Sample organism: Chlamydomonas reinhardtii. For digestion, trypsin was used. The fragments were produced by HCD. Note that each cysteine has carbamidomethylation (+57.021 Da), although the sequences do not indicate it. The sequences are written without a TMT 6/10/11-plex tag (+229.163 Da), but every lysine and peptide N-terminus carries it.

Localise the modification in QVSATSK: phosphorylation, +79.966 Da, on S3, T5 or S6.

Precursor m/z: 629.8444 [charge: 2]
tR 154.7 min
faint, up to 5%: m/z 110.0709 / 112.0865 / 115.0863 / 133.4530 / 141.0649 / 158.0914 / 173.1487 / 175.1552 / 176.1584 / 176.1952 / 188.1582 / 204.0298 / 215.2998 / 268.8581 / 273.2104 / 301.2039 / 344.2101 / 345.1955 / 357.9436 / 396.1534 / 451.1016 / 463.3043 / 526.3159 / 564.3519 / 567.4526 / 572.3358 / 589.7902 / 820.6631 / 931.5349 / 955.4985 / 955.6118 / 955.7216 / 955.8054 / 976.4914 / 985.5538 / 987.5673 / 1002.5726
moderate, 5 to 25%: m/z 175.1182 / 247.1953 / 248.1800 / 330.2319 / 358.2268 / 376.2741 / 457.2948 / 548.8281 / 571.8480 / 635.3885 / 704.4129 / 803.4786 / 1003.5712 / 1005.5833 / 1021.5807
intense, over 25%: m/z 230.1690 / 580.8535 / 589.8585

Agreement with y3 at 564.3519 and y4 at 635.3885 is found for S3 but not for T5. Ion evidence (y2 at 463.3043, y3 at 564.3519 and y4 at 635.3885) fits S3, not S6. The modified site is S3, giving QVS[Phospho]ATSK.

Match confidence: almost certain
Peak annotations: [(580.85, "p-98^2+"), (230.17, "cleaved tag"), (358.23, "b1"), (376.27, "y1"), (330.23, "a1"), (704.41, "y5-98"), (803.48, "y6-98"), (457.29, "b2"), (635.39, "y4"), (463.30, "y2"), (564.35, "y3"), (526.32, "b3-98")]